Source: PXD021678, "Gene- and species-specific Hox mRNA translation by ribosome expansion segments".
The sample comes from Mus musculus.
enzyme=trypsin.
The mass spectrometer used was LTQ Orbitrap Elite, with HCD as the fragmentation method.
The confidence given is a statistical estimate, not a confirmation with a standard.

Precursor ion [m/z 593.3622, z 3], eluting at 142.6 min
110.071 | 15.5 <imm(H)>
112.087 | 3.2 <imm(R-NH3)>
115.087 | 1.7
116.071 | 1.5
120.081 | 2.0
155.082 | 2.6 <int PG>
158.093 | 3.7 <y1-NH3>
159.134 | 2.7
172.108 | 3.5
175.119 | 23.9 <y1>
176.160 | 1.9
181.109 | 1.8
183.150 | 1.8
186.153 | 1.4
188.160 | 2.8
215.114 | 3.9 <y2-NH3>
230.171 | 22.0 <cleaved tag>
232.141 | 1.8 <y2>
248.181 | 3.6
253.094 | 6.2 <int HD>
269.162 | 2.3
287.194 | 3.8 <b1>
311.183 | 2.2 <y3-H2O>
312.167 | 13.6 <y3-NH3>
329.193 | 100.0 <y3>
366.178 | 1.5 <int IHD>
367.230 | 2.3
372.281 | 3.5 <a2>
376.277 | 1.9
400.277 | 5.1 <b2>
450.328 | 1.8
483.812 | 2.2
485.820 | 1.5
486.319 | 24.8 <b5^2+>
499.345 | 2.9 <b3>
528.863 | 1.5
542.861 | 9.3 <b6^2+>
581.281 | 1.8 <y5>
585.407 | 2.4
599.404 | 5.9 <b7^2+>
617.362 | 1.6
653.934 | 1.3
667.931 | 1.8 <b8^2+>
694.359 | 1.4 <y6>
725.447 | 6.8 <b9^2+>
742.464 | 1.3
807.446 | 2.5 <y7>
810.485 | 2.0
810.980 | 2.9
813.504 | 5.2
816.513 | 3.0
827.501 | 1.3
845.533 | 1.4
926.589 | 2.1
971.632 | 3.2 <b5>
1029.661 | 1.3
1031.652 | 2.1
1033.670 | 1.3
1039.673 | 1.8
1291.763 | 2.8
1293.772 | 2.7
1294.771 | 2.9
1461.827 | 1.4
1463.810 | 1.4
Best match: [+229.1629]-GIVK[+229.1629]DIIHDPGR [almost certain, 99%]
Mods: a TMT 6/10/11-plex tag on the N-terminus and a TMT 6/10/11-plex tag on K4; Formula: C74[13C]8H138N20[15N]2O21; Calculated mass: 1777.0616 Da; Cleavages seen: 10 of 11; Precursor neutral mass: 1777.065 Da; Order not shown by the fragments: K4-D5